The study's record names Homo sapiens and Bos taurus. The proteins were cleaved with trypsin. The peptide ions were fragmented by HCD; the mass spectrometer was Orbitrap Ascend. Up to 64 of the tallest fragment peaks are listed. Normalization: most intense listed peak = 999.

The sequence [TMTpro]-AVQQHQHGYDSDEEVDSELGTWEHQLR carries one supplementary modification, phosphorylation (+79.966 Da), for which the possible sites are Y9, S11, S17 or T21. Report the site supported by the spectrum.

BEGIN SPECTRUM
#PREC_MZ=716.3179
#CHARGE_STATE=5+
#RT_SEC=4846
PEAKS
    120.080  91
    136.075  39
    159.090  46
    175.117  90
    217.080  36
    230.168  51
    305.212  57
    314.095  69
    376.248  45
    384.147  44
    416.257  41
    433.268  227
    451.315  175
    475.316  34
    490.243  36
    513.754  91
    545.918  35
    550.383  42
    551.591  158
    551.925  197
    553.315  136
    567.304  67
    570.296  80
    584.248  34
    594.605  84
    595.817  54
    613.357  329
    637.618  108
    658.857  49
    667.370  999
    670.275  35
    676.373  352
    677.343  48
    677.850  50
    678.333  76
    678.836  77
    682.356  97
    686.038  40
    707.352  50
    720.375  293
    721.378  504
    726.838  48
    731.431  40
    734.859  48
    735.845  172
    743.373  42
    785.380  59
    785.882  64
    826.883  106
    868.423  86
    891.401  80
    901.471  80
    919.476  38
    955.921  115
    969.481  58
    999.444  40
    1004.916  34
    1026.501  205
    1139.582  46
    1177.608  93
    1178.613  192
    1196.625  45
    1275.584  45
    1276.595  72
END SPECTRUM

Looking at b10^3+ at 490.243, b9^2+ at 677.343 and b10^2+ at 734.859, the match is with S11, not with Y9. Putting the modification on S11 matches y11^2+ at 678.333, y12^2+ at 735.845 and y13^2+ at 785.380; putting it on S17 does not. With the modification on S11 there is a fit to y8^2+ at 513.754, y12^2+ at 735.845 and y8 at 1026.501; with it on T21 there is not. The site is S11: [TMTpro]-AVQQHQHGYDS[Phospho]DEEVDSELGTWEHQLR.

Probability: 99%
Identified fragments:
  136.08 Y immonium
  159.09 W immonium
  175.12 y1
  305.21 intact tag
  376.25 b1
  416.26 y3
  475.32 b2
  490.24 b10^3+
  513.75 y8^2+
  553.32 y4
  567.30 b7^2+
  570.30 y9^2+
  584.25 b12^3+
  595.82 b8^2+
  670.28 b14^3+
  677.34 b9^2+
  677.85 b9^2+ M+1
  678.33 y11^2+
  678.84 y11^2+ M+1
  682.36 y5
  726.84 y12-H2O^2+
  731.43 b4
  734.86 b10^2+
  735.85 y12^2+
  785.38 y13^2+
  785.88 y13^2+ M+1
  826.88 b12-H3PO4^2+
  891.40 b13-H3PO4^2+
  955.92 b14-H3PO4^2+
  969.48 y7
  1004.92 b14^2+
  1026.50 y8
  1139.58 y9